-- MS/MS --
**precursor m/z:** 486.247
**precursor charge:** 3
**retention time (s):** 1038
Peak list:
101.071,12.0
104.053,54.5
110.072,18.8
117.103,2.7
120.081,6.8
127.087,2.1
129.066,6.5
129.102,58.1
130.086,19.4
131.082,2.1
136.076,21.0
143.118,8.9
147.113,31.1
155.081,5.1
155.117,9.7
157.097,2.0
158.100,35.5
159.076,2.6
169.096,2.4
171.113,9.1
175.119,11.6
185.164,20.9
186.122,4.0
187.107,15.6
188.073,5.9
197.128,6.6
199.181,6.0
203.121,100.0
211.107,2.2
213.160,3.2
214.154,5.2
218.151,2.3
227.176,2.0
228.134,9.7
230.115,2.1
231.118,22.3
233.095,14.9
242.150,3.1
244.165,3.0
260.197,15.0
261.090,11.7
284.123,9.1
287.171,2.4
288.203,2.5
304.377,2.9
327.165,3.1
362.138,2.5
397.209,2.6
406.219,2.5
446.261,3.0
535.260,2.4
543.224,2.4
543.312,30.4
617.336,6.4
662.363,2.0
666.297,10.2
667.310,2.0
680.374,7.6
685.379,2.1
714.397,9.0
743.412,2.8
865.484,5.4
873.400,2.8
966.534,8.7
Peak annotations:
mz,ion
147.113,y1+
260.197,y2+
446.261,y4+
543.312,y5+
680.374,y6+
865.484,y8+
966.534,y9+
231.118,b2+
129.102,y1-H2O+
130.086,y1-NH3+
662.363,y6-H2O+
203.121,a2+
127.087,internal-PG-CO
131.082,internal-TG-CO
155.081,internal-PG
159.076,internal-TG
186.122,internal-GK
233.095,internal-ME-CO
261.090,internal-ME
284.123,internal-PGE
287.171,internal-TGK
362.138,internal-MET
397.209,internal-PGEL
104.053,imm M
110.072,imm H
Call: MVMETGKHPGELK (prob. 0.99)
Formula: C62H105N17O19S2 | Bonds covered: 8 of 12 | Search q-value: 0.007 | Protein: Pyrroline-5-carboxylate reductase (PCOR1329_LOCUS69508, A0ABN9WQ09) | Neutral mass: 1455.719 Da | Order taken from the database: M1-V2, M3-E4, G6-K7, G10-E11

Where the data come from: Sample species: Prorocentrum donghaiense. Sample conditions: material: cells (field phytoplankton); setting: coastal sea, dinoflagellate bloom area; extract: tryptic peptides, high-pH reversed-phase fraction. Protease: trypsin. For these measurements the instrument was Q Exactive HF and fragmentation was done by HCD.